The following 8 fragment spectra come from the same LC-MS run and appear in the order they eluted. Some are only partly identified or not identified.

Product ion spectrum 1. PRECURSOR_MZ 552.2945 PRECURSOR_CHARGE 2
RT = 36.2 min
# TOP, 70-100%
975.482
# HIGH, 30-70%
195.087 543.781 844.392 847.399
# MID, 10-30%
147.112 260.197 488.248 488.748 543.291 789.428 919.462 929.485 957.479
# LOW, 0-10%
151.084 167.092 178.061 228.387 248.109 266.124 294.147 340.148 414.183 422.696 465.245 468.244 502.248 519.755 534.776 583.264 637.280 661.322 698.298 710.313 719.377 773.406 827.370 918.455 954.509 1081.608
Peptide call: KGEAHIGELK plus a sodium ion in place of a proton (+21.982 Da), site not determined - 90%
Marked peaks:
y1: 147.112
y2: 260.197
y4: 468.244
y7: 789.428
y8: 918.455
y9: 975.482
y9++: 488.248
b8: 844.392
b8++: 422.696
b9: 957.479
b8-NH3: 827.370
b8-NH3++: 414.183
a9: 929.485
precursor-H2O++: 543.291
precursor-NH3++: 543.781
y9++ 13C: 488.748

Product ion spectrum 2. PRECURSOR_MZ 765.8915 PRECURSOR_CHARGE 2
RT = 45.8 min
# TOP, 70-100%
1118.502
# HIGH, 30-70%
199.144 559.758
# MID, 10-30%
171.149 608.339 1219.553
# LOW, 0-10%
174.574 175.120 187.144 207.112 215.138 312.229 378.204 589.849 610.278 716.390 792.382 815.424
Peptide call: VVLTPNDDTK[+57.0215]ESR - 35%
Marked peaks:
y1: 175.120
y6: 792.382
y9: 1118.502
y9++: 559.758
y10: 1219.553
y10++: 610.278
b2: 199.144
b3: 312.229
a2: 171.149
internal LT-CO: 187.144
internal LT: 215.138

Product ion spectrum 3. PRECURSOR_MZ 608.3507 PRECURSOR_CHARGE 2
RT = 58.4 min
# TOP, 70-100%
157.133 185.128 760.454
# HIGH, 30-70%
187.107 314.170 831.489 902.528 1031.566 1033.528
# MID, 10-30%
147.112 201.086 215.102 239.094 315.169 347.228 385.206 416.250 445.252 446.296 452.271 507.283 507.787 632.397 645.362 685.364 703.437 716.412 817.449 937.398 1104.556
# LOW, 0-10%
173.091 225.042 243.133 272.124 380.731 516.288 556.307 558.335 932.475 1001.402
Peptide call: ALEAAGAK[+58.0055]VTVK - 75%
Marked peaks:
y1: 147.112
y3: 347.228
y4: 446.296
y5: 632.397
y6: 703.437
y7: 760.454
y7++: 380.731
y8: 831.489
y8++: 416.250
y9: 902.528
y10: 1031.566
y10++: 516.288
b2: 185.128
b3: 314.170
b4: 385.206
y10-H2O++: 507.283
a2: 157.133
internal EA-CO: 173.091
internal EA: 201.086
internal LE: 243.133
internal EAA: 272.124
y10-H2O++ 13C: 507.787

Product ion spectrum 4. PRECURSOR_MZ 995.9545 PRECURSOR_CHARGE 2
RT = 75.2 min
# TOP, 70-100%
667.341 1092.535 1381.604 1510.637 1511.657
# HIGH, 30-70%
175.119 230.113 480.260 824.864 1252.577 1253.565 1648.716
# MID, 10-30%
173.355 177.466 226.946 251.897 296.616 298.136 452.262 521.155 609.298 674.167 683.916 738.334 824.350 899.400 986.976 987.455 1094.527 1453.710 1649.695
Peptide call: TGAIHEEC[+57.0215]PVNDYITDR with an M+1 precursor - 99%
Modifications: carbamidomethylation on C8; Elemental formula: C83H128N24O31S; Matched intensity: 57%; Stretches of unproven order: T1-A3, P9-D12, Y13-D16
Marked peaks:
y1: 175.119
y5: 667.341
y9: 1092.535
y10: 1252.577
y11: 1381.604
y12: 1510.637
y13++: 824.350
b3: 230.113
b5: 480.260
b6: 609.298
b7: 738.334
b16-H2O++: 899.400
a5: 452.262

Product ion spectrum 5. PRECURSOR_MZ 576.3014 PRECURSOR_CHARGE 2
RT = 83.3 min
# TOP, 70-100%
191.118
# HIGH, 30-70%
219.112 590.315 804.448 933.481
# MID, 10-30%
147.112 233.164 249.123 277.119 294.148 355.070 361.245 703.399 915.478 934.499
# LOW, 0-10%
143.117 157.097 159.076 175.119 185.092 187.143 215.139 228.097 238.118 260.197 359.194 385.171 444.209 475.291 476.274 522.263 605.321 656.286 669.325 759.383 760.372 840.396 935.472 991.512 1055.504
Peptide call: AFETLNN[+0.9840]TIK - 65% or AFETLN[+0.9840]NTIK - 35%
Marked peaks (top candidate):
y1: 147.112
y2: 260.197
y3: 361.245
y4: 476.274
y5: 590.315
y6: 703.399
y7: 804.448
y8: 933.481
b2: 219.112
y8-H2O: 915.478
a2: 191.118
internal TL-CO: 187.143
internal TL: 215.139
internal FE-CO: 249.123
internal FE: 277.119
internal TLNN[+0.9840]: 444.209

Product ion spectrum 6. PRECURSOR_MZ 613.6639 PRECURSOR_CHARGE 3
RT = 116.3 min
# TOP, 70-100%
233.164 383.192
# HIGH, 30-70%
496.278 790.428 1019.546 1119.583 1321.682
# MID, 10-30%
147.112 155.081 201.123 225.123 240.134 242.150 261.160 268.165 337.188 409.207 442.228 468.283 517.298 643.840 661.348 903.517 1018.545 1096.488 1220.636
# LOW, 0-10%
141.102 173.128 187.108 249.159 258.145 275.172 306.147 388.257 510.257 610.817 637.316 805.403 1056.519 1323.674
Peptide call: LFGTVTTTDISK[+58.0055]ELQK - 75%
Marked peaks:
y1: 147.112
y2: 275.172
y3: 388.257
y4: 517.298
y6: 790.428
y7: 903.517
y8: 1018.545
y9: 1119.583
y10: 1220.636
y10++: 610.817
y11: 1321.682
y11++: 661.348
b2: 261.160
y2-NH3: 258.145
a2: 233.164
internal TV-CO: 173.128
internal TV: 201.123
internal LQ: 242.150
internal FGT: 306.147

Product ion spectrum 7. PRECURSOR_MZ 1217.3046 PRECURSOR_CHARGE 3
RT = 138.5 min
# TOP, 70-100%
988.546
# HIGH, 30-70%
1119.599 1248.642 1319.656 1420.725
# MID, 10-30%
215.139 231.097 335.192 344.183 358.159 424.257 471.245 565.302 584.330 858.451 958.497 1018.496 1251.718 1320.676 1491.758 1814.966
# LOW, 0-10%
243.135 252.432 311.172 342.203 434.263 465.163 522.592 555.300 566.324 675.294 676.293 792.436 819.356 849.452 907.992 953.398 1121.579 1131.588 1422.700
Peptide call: EIDLLLTN[+0.9840]KPIYADDVTELATAEMPVNLMVSTK with an M+1 precursor - 70% or EIDLLLTNKPIYADDVTELATAEMPVNLMVSTK with an M+2 precursor - 15%
Marked peaks (top candidate):
y3: 335.192
y4: 434.263
y5: 565.302
y7: 792.436
y9: 988.546
y10: 1119.599
y11: 1248.642
y12: 1319.656
y13: 1420.725
y14: 1491.758
b2: 243.135
b3: 358.159
b4: 471.245
b5: 584.330
b11: 1251.718
b15++: 858.451
b16: 1814.966
b16++: 907.992
b17++: 958.497
b5-H2O: 566.324
b15-H2O++: 849.452
a2: 215.139
internal TE: 231.097
internal PVN: 311.172
internal IDL: 342.203
internal TEL: 344.183
internal PVNL: 424.257
internal YADD: 465.163
internal PVNLM: 555.300

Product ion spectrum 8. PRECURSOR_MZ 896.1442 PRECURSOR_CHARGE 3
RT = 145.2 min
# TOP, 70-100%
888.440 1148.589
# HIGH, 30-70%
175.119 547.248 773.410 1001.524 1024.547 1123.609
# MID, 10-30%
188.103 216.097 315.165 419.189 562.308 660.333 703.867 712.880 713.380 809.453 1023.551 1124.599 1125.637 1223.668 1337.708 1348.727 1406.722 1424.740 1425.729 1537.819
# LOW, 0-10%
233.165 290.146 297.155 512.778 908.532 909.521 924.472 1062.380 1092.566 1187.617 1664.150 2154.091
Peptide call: NTVVERPLDVVDSLFIDLLQEDR with an M+1 precursor - 99%
Modifications: none; Elemental formula: C118H193N31O40; Matched intensity: 83%; Stretches of unproven order: N1-T2, V4-L8, V11-D12
Marked peaks:
y1: 175.119
y2: 290.146
y3: 419.189
y4: 547.248
y5: 660.333
y6: 773.410
y7: 888.440
y8: 1001.524
y9: 1148.589
y11: 1348.727
b2: 216.097
b3: 315.165
b8: 909.521
b9: 1024.547
b9++: 512.778
b10: 1123.609
b10++: 562.308
b12: 1337.708
b13: 1424.740
b13++: 712.880
b14: 1537.819
b3-H2O: 297.155
b13-H2O: 1406.722
b13-H2O++: 703.867
a2: 188.103
b13++ 13C: 713.380

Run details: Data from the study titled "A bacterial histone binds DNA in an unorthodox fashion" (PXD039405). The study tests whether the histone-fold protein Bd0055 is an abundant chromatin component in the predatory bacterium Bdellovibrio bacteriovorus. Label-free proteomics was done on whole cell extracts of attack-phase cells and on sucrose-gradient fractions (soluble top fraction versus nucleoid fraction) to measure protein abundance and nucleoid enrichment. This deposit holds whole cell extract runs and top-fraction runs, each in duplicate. Conditions of this sample: organism: Bdellovibrio bacteriovorus; material: cells; extract: whole cell extract; method: Q Exactive, HCD, 120 min gradient. The peptides result from digestion with trypsin. The data were collected using HCD fragmentation.